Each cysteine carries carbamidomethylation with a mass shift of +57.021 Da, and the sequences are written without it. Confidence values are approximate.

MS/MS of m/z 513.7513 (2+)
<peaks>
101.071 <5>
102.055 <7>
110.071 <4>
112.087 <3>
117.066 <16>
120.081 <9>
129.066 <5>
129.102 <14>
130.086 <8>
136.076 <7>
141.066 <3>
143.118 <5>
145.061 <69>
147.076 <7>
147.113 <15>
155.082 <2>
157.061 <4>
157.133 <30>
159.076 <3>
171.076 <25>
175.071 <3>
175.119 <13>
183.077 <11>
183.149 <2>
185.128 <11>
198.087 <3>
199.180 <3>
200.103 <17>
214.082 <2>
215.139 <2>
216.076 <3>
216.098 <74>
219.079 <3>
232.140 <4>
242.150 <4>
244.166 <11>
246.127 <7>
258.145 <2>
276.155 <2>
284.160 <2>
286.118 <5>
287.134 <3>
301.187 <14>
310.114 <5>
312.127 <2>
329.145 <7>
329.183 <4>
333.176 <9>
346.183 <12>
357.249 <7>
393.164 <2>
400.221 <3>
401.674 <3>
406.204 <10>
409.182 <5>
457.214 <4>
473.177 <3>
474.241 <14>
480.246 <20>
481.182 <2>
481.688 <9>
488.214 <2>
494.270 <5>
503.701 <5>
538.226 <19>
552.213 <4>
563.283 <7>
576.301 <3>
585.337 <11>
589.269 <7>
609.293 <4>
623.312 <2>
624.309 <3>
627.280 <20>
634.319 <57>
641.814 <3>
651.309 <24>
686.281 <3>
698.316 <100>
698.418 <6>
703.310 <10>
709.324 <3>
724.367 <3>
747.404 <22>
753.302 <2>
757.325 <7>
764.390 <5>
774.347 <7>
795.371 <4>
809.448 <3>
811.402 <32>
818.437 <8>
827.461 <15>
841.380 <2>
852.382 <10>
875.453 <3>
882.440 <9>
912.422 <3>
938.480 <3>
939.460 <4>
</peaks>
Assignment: SGAIAM(ox)FGEK
Assignment confidence: 0.99
Modifications: oxidation on M6 | Precursor error: +2.8 ppm | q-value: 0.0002 | Residues whose order the peaks leave open: none
Assigned peaks: 147.11 y1, 276.16 y2, 333.18 y3, 480.25 y4, 627.28 y5, 698.32 y6, 811.40 y7, 406.20 y7^2, 882.44 y8, 939.46 y9, 145.06 b2, 216.10 b3, 329.18 b4, 400.22 b5, 129.10 y1-H2O, 130.09 y1-NH3, 258.15 y2-H2O, 563.28 y5-CH4SO, 634.32 y6-CH4SO, 747.40 y7-CH4SO, 818.44 y8-CH4SO, 198.09 b3-H2O, 117.07 a2, 301.19 a4, 101.07 internal GA-CO, 129.07 internal GA, 157.13 internal AI-CO, 185.13 internal AI, 219.08 internal AM(ox), 242.15 internal GAI, 102.06 E immonium, 120.08 F immonium

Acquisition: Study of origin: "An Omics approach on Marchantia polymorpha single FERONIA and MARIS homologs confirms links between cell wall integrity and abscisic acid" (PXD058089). The sample originates from Marchantia polymorpha. Cleaved with trypsin. The spectra come from Q Exactive Plus, and fragmentation was by HCD.